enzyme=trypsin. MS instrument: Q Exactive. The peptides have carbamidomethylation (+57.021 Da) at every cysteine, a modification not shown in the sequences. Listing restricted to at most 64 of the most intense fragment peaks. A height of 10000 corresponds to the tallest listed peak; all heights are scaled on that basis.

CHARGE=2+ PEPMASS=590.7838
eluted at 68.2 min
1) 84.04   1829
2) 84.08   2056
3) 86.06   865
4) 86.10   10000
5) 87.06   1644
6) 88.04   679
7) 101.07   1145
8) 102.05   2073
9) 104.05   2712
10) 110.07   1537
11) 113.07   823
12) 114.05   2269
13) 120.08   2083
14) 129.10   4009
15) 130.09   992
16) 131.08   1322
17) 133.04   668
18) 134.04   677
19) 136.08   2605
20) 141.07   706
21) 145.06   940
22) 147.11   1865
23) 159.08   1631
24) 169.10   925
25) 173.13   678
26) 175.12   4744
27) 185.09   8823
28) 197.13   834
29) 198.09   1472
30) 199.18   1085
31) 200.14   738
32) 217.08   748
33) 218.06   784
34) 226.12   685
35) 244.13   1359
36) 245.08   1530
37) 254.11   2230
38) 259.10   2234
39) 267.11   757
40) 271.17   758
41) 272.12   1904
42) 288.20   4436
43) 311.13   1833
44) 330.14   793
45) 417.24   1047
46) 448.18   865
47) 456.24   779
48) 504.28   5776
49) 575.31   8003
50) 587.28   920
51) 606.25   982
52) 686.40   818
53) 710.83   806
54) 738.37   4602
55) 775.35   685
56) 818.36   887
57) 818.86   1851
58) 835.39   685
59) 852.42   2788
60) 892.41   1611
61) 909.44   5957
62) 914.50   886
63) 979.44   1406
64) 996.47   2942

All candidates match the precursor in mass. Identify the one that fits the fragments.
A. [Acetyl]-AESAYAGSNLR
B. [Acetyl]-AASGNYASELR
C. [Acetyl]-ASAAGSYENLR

B
b and y ions matched to peaks: 3 for A, 13 for B and 5 for C.

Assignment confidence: almost certain, 99%
Fragment annotation: imm(E-H2O) = 84.04, a_1 = 86.06, imm(L/I) = 86.10, imm(N) = 87.06, imm(E) = 102.05, b_1 = 114.05, int(AS-CO) = 131.08, imm(Y) = 136.08, int(AS-H2O) = 141.07, int(SG) = 145.06, int(AS) = 159.08, y_1 = 175.12, b_2 = 185.09, int(SE) = 217.08, a_3 = 244.13, b_3-H2O = 254.11, int(SGN) = 259.10, y_2-NH3 = 271.17, b_3 = 272.12, y_2 = 288.20, b_4-H2O = 311.13, int(ASGN) = 330.14, y_3 = 417.24, y_4 = 504.28, y_5 = 575.31, b_6 = 606.25, y_6 = 738.37, y_7-NH3 = 835.39, y_7 = 852.42, y_8-NH3 = 892.41, y_8 = 909.44, y_9-NH3 = 979.44, y_9 = 996.47